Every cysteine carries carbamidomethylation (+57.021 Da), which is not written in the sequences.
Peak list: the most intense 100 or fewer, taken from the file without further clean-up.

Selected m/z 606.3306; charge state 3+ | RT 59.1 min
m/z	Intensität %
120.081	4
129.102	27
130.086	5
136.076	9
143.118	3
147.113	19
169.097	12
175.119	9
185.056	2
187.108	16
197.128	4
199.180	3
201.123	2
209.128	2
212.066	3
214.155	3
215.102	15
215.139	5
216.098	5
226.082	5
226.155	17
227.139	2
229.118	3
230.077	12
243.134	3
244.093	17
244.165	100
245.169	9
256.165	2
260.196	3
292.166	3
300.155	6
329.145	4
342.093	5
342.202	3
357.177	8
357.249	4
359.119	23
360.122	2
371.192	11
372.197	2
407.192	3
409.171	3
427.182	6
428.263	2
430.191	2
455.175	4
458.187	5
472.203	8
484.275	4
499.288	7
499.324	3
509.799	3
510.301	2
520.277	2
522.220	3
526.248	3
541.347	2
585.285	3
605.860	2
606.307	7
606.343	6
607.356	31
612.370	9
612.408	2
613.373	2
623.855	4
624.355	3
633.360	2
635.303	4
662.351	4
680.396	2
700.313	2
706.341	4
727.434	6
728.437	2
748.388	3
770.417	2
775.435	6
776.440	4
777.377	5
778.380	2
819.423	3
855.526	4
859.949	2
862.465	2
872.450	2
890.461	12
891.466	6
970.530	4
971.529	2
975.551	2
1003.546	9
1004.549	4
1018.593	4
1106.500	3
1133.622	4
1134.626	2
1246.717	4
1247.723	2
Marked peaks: none made
Suggested sequence: none found
Measured neutral mass: 1815.970 Da

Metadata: This one is from Homo sapiens. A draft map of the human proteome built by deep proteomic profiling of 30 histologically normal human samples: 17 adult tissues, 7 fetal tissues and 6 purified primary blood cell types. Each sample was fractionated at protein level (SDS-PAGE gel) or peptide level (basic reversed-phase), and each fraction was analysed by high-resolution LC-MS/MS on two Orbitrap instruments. Sample details: clinical group: histologically normal; time: fetal; material: liver; extract: basic reversed-phase peptide fractionation; method: basic reversed-phase fractionation, LTQ Orbitrap Elite; fraction: 06. The proteins underwent trypsin digestion. Fragmentation = HCD.